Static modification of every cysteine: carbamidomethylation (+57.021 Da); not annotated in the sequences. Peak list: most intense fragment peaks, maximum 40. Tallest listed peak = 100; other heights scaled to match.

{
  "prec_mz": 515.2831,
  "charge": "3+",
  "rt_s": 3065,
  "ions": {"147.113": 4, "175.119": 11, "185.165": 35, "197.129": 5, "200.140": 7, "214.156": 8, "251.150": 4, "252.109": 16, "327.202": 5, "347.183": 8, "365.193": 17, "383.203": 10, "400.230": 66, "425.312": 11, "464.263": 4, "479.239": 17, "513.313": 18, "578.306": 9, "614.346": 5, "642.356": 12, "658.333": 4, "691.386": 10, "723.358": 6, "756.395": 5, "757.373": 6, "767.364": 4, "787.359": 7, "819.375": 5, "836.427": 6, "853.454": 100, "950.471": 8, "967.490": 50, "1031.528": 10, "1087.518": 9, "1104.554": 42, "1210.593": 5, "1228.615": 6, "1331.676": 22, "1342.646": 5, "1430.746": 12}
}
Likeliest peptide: IVNIHNPNEIPQR, 0.99
Chemical formula: C67H110N22O20
Matched intensity: 79%
Observed mass: 1542.827 Da
Peak assignments:
- y1, 175.119
- a2, 185.165
- int(IH), 251.150
- int(HN), 252.109
- b3, 327.202
- int(NIH), 365.193
- y3-NH3, 383.203
- y3, 400.230
- int(VNIH), 464.263
- y4, 513.313
- y5, 642.356
- b6, 691.386
- y6, 756.395
- y7-NH3, 836.427
- y7, 853.454
- y8-NH3, 950.471
- y8, 967.490
- b9, 1031.528
- y9-NH3, 1087.518
- y9, 1104.554
- y11, 1331.676
- y12, 1430.746

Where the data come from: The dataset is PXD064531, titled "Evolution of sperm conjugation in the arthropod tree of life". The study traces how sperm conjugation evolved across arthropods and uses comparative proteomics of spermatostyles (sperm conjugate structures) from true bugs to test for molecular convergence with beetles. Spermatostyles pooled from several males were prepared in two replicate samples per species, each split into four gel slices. The sample: organism: Cuerna striata; material: spermatostyles (pooled from several males); extract: SDS-PAGE gel slice, in-gel tryptic digest; fraction: gel slice 3. Protease for the digest: trypsin. Mass spectrometer used: Orbitrap Fusion Lumos.